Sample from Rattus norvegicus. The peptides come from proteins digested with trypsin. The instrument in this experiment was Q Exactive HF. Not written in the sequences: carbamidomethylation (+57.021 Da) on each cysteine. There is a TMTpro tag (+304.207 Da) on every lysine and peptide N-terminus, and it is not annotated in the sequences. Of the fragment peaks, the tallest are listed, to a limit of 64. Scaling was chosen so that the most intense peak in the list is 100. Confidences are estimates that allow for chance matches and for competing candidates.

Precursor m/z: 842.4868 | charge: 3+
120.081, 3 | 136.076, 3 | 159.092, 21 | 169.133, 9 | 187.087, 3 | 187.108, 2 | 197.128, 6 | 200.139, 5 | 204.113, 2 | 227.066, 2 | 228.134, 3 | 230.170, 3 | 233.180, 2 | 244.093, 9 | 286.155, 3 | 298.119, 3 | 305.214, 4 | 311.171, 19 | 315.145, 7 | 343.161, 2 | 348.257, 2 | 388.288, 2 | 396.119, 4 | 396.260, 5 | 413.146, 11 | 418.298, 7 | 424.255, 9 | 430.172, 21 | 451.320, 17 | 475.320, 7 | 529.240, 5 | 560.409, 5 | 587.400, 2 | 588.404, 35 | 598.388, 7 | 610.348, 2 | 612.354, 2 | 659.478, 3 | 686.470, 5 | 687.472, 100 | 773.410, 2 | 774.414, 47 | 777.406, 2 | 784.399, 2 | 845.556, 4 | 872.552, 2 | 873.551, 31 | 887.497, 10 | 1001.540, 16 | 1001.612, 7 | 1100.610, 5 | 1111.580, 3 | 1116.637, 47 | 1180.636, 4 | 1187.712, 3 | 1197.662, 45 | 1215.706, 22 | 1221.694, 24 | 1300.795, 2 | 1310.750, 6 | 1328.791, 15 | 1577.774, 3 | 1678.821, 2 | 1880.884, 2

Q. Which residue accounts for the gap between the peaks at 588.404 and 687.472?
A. Delta = 99.068; match: valine (V) (residue mass 99.068).

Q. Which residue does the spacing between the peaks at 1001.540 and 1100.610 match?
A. A gap of 99.070 fits valine (V), residue mass 99.068.

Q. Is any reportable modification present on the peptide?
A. The answer is no.

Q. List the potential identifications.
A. LGIVWQDVLPVNIYCK (firm, 99%)

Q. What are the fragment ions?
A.
mz,ion
451.320,y1
774.414,y3
887.497,y4
1001.540,y5
1100.610,y6
1197.662,y7
1310.750,y8
418.298,b1
475.320,b2
588.404,b3
687.472,b4
873.551,b5
1001.612,b6
1116.637,b7
1215.706,b8
1328.791,b9
1180.636,y7-NH3
560.409,a3
659.478,a4
845.556,a5
1187.712,a8
1300.795,a9
169.133,internal PV-CO
197.128,internal PV
200.139,internal NI-CO
228.134,internal NI
244.093,internal QD
286.155,internal VW
311.171,internal PVN
315.145,internal WQ
343.161,internal QDV
424.255,internal LPVN
430.172,internal WQD
529.240,internal VWQD
136.076,immonium Y
159.092,immonium W
305.214,tag ion

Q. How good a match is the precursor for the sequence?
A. +0.5 ppm, based on a calculated m/z of 842.4864.

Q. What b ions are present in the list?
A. b1, b2, b3, b4, b5, b6, b7, b8 and b9.

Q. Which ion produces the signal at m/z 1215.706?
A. The peak at m/z 1215.706 is b8: the first 8 residues (LGIVWQDV), charge 1+.